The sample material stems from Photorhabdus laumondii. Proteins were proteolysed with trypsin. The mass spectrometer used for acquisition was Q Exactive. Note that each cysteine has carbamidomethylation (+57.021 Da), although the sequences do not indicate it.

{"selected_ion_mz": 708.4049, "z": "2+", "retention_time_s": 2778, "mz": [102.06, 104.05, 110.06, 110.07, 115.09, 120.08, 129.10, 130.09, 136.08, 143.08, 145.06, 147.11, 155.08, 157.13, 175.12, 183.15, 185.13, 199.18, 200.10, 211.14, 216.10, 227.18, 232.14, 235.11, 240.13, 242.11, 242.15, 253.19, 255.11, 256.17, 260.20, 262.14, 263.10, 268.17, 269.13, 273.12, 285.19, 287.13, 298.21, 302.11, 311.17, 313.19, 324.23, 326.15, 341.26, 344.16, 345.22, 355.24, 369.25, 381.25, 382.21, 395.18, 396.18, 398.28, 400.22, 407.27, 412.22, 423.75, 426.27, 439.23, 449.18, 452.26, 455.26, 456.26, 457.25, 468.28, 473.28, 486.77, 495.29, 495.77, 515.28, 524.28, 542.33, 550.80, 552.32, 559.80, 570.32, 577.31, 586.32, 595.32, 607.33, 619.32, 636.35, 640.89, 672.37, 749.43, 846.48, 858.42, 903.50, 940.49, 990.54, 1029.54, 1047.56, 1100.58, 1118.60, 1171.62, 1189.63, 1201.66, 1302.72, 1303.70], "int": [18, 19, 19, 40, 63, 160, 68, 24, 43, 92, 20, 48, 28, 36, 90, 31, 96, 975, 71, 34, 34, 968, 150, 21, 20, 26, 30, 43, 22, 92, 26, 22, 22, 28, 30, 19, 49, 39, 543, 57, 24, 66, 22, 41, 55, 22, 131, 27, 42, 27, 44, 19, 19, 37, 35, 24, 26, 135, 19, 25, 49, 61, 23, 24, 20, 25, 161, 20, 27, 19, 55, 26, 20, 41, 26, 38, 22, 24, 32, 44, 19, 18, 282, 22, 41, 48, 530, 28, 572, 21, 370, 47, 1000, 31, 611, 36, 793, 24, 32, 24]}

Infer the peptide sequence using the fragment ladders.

The precursor, m/z 708.4049 with charge state 2+, has neutral mass 1414.795 Da.

The y series is read from the C-terminus and starts from water plus a proton (19.018):
y1 175.12: +156.10 = R
y2 232.14: +57.02 = G
y3 345.22: +113.08 = L/I
y4 473.28: +128.06 = Q
y5 636.35: +163.07 = Y
y6 749.43: +113.08 = L/I
y7 846.48: +97.05 = P
y8 903.50: +57.02 = G
y9 990.54: +87.04 = S
y10 1047.56: +57.02 = G
y11 1118.60: +71.04 = A
y12 1189.63: +71.03 = A
y13 1302.72: +113.09 = L/I
What remains between the final y ion and the whole peptide (MH+)? 113.08 = L/I

b ladder, starting at 1.007 for a proton, read from the N-terminus:
b2 227.18: +226.17 = possibly L/I + L/I
b3 298.21: +71.03 = A
b4 369.25: +71.04 = A
b5 426.27: +57.02 = G
b7 570.32: +144.05 = possibly G + S

The matched sequence, LLAAGSGPIYQLGR, has a theoretical mass of 1414.793 Da. The ladders do not distinguish L from I.

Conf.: 99%
Assigned peaks:
115.09 int. AA-CO
136.08 imm. Y
143.08 int. AA
145.06 int. GS
155.08 int. GP
157.13 int. LA-CO
175.12 y1
183.15 int. PI-CO
185.13 int. LA
199.18 a2
200.10 int. AAG
211.14 int. PI
216.10 int. AGS
227.18 b2
232.14 y2
242.11 int. SGP
242.15 int. QL
256.17 int. LAA
268.17 int. GPI
273.12 int. AGSG
287.13 int. AAGS
298.21 b3
313.19 int. LAAG
341.26 a4
345.22 y3
369.25 b4
398.28 a5
423.75 y7++
426.27 b5
452.26 y8++
456.26 y4-NH3
473.28 y4
486.77 y9-H2O++
495.29 b6-H2O
495.77 y9++
515.28 y10-H2O++
524.28 y10++
542.33 a7
550.80 y11-H2O++
552.32 b7-H2O
559.80 y11++
570.32 b7
586.32 y12-H2O++
595.32 y12++
619.32 y5-NH3
636.35 y5
672.37 int. PIYQLG
749.43 y6
846.48 y7
903.50 y8
990.54 y9
1029.54 y10-H2O
1047.56 y10
1100.58 y11-H2O
1118.60 y11
1171.62 y12-H2O
1189.63 y12
1302.72 y13
1303.70 y13 isotope